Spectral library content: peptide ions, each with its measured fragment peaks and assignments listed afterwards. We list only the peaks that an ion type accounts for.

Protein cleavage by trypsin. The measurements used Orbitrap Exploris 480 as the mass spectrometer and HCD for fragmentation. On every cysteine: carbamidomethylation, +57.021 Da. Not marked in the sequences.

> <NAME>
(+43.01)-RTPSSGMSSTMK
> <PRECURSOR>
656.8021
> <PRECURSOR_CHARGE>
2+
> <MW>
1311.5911
m/z (Th);Height;Ion
129.102;52;y1-H2O
130.086;48;y1-NH3
147.113;82;y1
200.114;15;b1
260.142;8;y2-H2O
278.153;46;y2
301.162;12;b2
379.201;20;y3
380.674;12;b7 2+
415.183;12;b8-H2O 2+
424.191;12;b8 2+
466.233;13;y4
485.247;5;b4
506.726;11;y10 2+
509.224;7;b10-H2O 2+
553.264;10;y5
629.300;32;b6
647.796;23;precursor-H2O 2+
648.291;100;precursor-NH3 2+
684.309;4;y6
732.346;13;a7
760.339;37;b7
819.378;7;a8
829.368;5;b8-H2O
847.369;27;b8
906.412;14;a9
915.390;6;y9
916.393;16;b9-H2O
934.406;26;b9
1007.454;26;a10
1012.444;22;y10
1017.442;18;b10-H2O
1018.431;18;b10-NH3
1035.451;57;b10
1095.482;8;y11-H2O
1113.497;8;y11
1138.498;28;a11
1149.467;15;b11-NH3
1166.496;20;b11
END
Estimated confidence: fairly high, 90%

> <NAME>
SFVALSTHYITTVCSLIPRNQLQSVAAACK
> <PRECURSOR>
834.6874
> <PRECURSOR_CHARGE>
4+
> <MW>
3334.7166
m/z (Th);Height;Ion
120.081;24;immonium F
129.102;17;y1-H2O
133.043;18;immonium C(cam)
136.076;57;immonium Y
147.113;20;y1
207.113;95;a2
235.107;67;b2
242.149;12;QL internal
307.143;42;y2
334.176;33;b3
361.154;13;y3-NH3
378.180;25;y3
405.213;22;b4
449.217;23;y4
520.255;31;y5
652.340;16;b12-H2O 2+
688.351;41;y7-H2O
706.355;21;y7
721.881;100;y13 2+
778.422;36;y14 2+
816.408;20;y8-H2O
843.434;11;b8
878.481;56;y16 2+
929.494;26;y9-H2O
930.499;28;y9-H2O M+1
949.989;12;y17-NH3 2+
958.495;93;y17 2+
1001.522;11;y27 3+
1001.860;23;y27 3+ M+1
1006.499;37;b9
1008.030;18;y18 2+
1034.547;24;y28 3+
1058.551;10;y19 2+
1059.056;16;y19 2+ M+1
1109.079;18;y20 2+
1119.583;31;b10
1220.625;12;b11
1247.157;11;y22 2+
1303.671;28;b12-H2O
1321.667;14;b12
1442.760;11;y13
END
Estimated confidence: high, 99%